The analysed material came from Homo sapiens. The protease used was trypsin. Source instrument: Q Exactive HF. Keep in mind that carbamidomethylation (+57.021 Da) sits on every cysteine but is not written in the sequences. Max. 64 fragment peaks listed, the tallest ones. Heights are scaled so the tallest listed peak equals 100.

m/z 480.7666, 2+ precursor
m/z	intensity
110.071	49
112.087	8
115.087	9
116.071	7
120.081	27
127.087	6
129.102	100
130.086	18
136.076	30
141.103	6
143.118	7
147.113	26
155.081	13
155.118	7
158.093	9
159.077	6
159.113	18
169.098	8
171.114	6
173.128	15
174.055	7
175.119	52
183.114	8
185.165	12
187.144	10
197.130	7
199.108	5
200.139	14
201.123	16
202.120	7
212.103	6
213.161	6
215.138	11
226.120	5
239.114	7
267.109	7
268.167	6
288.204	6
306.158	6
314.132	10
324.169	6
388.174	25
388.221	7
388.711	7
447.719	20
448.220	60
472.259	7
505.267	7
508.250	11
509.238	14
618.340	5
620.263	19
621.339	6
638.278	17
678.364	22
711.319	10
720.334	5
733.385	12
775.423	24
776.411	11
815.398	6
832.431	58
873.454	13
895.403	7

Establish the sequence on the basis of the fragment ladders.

The precursor, m/z 480.7666 with charge state 2+, has neutral mass 959.519 Da.

y ladder, starting at 19.018 for water plus a proton, read from the C-terminus:
y1 175.119: +156.101 = R
y(n) 508.250: +333.131 = maybe F + W, or M(+15.99) + W; order not shown
y(n) 621.339: +113.089 = L/I
y(n) 678.364: +57.025 = G
y(n) 775.423: +97.059 = P
y(n) 832.431: +57.008 = G
End of the y ladder to MH+: 128.09 = K

Partial sequence: KGPGL[333.131 Da]R. L is written for L/I.

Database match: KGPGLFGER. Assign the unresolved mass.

- FGE: calculated 333.132, observed 333.131
The whole peptide comes to 959.519 Da, against 959.519 measured.

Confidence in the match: 99%
Ions assigned:
y1+	175.119
y4+	508.250
y5+	621.339
y6+	678.364
y7+	775.423
y8+	832.431
y1-NH3+	158.093
y8-NH3+	815.398
b2-NH3+	169.098
p-NH3++	472.259
internal-GPG	212.103
internal-PGL	268.167
immonium R-NH3	112.087
immonium F	120.081